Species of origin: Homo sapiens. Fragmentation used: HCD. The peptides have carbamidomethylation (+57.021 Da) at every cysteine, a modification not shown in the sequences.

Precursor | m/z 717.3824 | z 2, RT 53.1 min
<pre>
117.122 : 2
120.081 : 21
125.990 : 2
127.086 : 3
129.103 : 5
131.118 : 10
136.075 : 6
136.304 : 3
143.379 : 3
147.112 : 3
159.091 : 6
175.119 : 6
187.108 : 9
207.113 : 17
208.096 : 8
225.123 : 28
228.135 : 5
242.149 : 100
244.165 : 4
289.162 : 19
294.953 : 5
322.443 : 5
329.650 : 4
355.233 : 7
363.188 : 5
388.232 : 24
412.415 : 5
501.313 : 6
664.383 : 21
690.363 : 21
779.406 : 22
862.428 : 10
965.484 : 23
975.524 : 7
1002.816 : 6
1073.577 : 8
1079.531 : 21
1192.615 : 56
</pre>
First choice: IQLNWDYLVNR (confidence 0.99)
Molecular formula: C66H100N18O18; Theoretical neutral mass: 1432.7463 Da; Explained intensity: 68%; Cleavages seen: 9 of 10; Species: Homo sapiens; Neutral mass: 1432.750 Da; Residues the ladder does not order: I1-Q2
Matched peaks: 175.119 -> y(1); 289.162 -> y(2); 388.232 -> y(3); 501.313 -> y(4); 664.383 -> y(5); 779.406 -> y(6); 965.484 -> y(7); 1079.531 -> y(8); 1192.615 -> y(9); 242.149 -> b(2); 355.233 -> b(3); 225.123 -> b(2)-NH3; 228.135 -> int LN; 136.075 -> imm. Y; 159.091 -> imm. W